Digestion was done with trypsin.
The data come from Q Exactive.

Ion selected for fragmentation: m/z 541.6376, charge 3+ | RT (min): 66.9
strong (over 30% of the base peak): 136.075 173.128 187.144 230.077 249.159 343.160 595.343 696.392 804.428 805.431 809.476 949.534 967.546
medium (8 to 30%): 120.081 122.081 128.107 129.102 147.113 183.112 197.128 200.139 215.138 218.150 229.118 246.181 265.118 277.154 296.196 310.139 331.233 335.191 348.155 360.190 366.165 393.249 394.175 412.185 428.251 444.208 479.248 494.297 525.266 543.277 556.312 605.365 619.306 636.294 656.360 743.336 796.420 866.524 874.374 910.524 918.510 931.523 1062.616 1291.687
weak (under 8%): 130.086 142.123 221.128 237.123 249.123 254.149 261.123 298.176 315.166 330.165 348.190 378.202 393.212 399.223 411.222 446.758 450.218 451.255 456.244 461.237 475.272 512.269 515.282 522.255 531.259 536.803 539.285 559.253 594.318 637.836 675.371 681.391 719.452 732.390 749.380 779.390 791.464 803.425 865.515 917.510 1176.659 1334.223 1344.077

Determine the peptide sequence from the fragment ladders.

Precursor m/z 541.6376, charge 3+, neutral mass 1621.891 Da.

y series read C-terminus first; origin at water plus a proton (19.018):
y1 147.113: +128.095 = K
y2 218.150: +71.037 = A
y3 331.233: +113.083 = L/I
y4 494.297: +163.064 = Y
y5 595.343: +101.046 = T
y6 696.392: +101.049 = T
y7 809.476: +113.084 = L/I
y8 910.524: +101.048 = T
y9 967.546: +57.022 = G
The last y ion falls 655.35 short of MH+, which corresponds to a gap, left open

b-ion ladder, read starting at the N-terminus, from a single proton (1.007):
b? 543.277: +542.270 = a gap, left open
b? 656.360: +113.083 = L/I

From these steps alone: {542.270}LGTLTTYLAK. Any L could be I.

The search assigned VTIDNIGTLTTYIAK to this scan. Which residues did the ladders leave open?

542.270: VTIDN, 542.270 by calculation
Its calculated mass is 1621.893 Da, and the precursor gives 1621.891.

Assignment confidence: high, 99%
Fragment matches:
m/z 147.113: y1 +K
m/z 218.150: y2 +A
m/z 331.233: y3 +I
m/z 494.297: y4 +Y
m/z 595.343: y5 +T
m/z 298.176: y5++
m/z 696.392: y6 +T
m/z 809.476: y7 +L
m/z 910.524: y8 +T
m/z 967.546: y9 +G
m/z 543.277: b5
m/z 656.360: b6 +I
m/z 129.102: y1-H2O
m/z 130.086: y1-NH3
m/z 200.139: y2-H2O
m/z 791.464: y7-H2O
m/z 446.758: y8-H2O++
m/z 949.534: y9-H2O
m/z 475.272: y9-H2O++
m/z 1062.616: y10-H2O
m/z 1176.659: y11-H2O
m/z 1291.687: y12-H2O
m/z 183.112: b2-H2O
m/z 296.196: b3-H2O
m/z 411.222: b4-H2O
m/z 525.266: b5-H2O
m/z 796.420: b8-H2O
m/z 173.128: a2
m/z 515.282: a5
m/z 187.144: internal-TI-CO
m/z 197.128: internal-TI-H2O
m/z 215.138: internal-TI
m/z 229.118: internal-ID
m/z 230.077: internal-DN
m/z 237.123: internal-TY-CO
m/z 249.159: internal-YI-CO
m/z 265.118: internal-TY
m/z 277.154: internal-YI
m/z 330.165: internal-TID
m/z 343.160: internal-IDN
m/z 348.155: internal-TTY-H2O
m/z 348.190: internal-YIA
m/z 360.190: internal-TYI-H2O
m/z 366.165: internal-TTY
m/z 378.202: internal-TYI
m/z 444.208: internal-TIDN
m/z 456.244: internal-IDNI
m/z 479.248: internal-LTTY
m/z 136.075: immonium Y